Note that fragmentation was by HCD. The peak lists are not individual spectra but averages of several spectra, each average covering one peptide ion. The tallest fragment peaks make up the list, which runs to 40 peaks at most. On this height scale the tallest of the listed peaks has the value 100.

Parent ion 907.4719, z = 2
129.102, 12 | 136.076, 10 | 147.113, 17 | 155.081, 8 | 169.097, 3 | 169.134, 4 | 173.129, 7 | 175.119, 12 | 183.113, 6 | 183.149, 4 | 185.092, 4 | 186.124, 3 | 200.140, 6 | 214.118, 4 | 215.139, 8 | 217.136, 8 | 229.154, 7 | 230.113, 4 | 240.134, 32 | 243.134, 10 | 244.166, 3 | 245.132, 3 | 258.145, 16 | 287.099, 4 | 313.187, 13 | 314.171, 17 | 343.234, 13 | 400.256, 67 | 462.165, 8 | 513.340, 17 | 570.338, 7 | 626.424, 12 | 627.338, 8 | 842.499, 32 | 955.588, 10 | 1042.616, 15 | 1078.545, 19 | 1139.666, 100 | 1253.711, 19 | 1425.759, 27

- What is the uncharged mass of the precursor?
  The value is 1812.929 Da, the product of (m/z − 1.00728) and 2.

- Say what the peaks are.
  147.113 [y1], 343.234 [y3], 400.256 [y4], 513.340 [y5], 626.424 [y6], 842.499 [y8], 955.588 [y9], 1042.616 [y10], 1139.666 [y11], 570.338 [y11^2], 1253.711 [y12], 1425.759 [y14], 258.145 [b3], 129.102 [y1-H2O], 229.154 [y2-NH3], 183.113 [b2-H2O], 240.134 [b3-H2O], 173.129 [a2], 155.081 [GP internal], 185.092 [PS internal], 215.139 [EL-CO internal], 243.134 [EL internal], 287.099 [GDN internal], 627.338 [PSLSEL internal]

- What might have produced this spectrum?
  1. VTGMGDNPSLSELIGPVK 99%

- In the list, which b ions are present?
  b3.